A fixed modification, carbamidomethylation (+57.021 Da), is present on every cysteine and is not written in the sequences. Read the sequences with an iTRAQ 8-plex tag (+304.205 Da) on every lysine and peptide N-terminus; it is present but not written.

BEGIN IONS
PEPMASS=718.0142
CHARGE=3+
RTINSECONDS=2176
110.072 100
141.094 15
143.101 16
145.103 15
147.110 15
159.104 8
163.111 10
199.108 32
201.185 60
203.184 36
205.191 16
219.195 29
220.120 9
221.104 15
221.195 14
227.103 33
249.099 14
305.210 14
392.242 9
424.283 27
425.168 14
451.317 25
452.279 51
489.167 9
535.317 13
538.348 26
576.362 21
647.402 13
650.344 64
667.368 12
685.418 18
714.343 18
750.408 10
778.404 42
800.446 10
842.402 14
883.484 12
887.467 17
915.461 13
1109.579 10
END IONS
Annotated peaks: imm(H) at 110.072 | intact tag at 305.210 | a1 at 424.283 | y1 at 451.317 | b1 at 452.279 | PEM[Oxidation]D internal at 489.167 | b2-64 at 535.317 | y2 at 538.348 | b3-64 at 650.344 | y3 at 685.418 | b3 at 714.343 | b4-64 at 778.404 | y4 at 800.446 | b4 at 842.402 | y5-64 at 883.484 | b5-64 at 915.461 | y7-64 at 1109.579
ID: FM[Oxidation]DQHPEM[Oxidation]DFSK, 99%
Mods: oxidation on M2 and oxidation on M8
Elemental formula: C80[13C]14H142N22[15N]2O29S2
Share of listed intensity explained: 52%
Bonds covered: 7 of 11
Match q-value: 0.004
Protein match: Nuclear migration protein nudC (Nudc, Q63525)
Neutral mass: 2151.021 Da
Order taken from the database: M2-D3, H5-M8

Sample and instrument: Source species: Rattus rattus. Recorded for this sample: material: INS-1E insulinoma cells; strain: INS-1E. Proteins were cut into peptides with trypsin. Instrument: LTQ Orbitrap Velos (fragmentation by HCD).